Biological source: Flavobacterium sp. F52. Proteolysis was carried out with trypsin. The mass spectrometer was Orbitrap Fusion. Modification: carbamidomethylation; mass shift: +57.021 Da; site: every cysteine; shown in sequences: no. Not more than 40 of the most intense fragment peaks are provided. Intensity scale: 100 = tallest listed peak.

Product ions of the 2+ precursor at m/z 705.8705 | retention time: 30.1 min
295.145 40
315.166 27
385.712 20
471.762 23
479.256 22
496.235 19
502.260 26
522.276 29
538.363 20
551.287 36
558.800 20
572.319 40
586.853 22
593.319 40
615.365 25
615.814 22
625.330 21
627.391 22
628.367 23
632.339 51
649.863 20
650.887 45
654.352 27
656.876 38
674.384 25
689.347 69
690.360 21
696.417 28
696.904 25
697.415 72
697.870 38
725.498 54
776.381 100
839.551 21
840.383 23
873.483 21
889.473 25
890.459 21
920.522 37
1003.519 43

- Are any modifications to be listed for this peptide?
  Modifications to report: none.

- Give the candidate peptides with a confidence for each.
  FFLNLSKEEQR
Match probability: 99%

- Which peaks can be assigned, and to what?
  295.145,b2
315.166,int(NLS)
502.260,y8^2+
522.276,b4
558.800,y9^2+
632.339,y10^2+
689.347,y5
776.381,y6
889.473,y7
1003.519,y8

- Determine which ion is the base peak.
  The peak at m/z 776.381 is y6: the last 6 residues (SKEEQR), charge 1+.

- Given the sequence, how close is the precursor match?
  Using the theoretical m/z of 705.8724, one obtains an error of -2.7 ppm.

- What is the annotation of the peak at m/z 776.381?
  The annotation at m/z 776.381 is y6, which stands for the last 6 residues (SKEEQR), charge 1+.